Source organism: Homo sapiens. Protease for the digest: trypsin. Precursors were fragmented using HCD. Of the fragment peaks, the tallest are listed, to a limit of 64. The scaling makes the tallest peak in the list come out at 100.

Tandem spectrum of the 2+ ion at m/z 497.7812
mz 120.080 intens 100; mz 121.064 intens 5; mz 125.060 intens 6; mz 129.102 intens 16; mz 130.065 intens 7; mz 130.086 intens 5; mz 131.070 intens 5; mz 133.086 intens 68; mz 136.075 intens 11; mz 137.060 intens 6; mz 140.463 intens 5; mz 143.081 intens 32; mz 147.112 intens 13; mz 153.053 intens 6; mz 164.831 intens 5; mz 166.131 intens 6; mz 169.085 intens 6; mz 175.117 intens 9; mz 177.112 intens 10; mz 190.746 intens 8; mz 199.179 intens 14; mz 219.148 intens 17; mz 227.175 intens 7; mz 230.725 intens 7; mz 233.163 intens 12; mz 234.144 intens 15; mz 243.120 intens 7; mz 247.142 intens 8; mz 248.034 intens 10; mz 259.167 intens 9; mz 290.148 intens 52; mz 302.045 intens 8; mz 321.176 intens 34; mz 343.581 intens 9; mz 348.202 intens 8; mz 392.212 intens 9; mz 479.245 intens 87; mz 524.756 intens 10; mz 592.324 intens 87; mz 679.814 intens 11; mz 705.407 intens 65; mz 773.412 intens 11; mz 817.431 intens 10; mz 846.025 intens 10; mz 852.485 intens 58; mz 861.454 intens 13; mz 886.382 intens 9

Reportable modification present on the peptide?
Yes. To be listed: carbamylation on the N-terminus.

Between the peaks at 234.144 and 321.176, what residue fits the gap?
Gap 87.032: serine (S), residue mass 87.032.

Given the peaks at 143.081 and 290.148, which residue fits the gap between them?
The gap is 147.067, which matches phenylalanine (F), residue mass 147.068.

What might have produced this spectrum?
(carb)-VFLISASSK
Reliability: near certain, 99%

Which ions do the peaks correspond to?
120.080 (Imm-F); 479.245 (y5); 592.324 (y6); 705.407 (y7); 852.485 (y8); 290.148 (b2); 321.176 (y3); 143.081 (b1); 129.102 (y1-H2O); 234.144 (y2); 199.179 (int LI-CO); 147.112 (y1); 392.212 (y4); 227.175 (int LI); 130.086 (y1-NH3)

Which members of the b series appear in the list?
b1 and b2.

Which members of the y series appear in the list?
y1, y2, y3, y4, y5, y6, y7 and y8.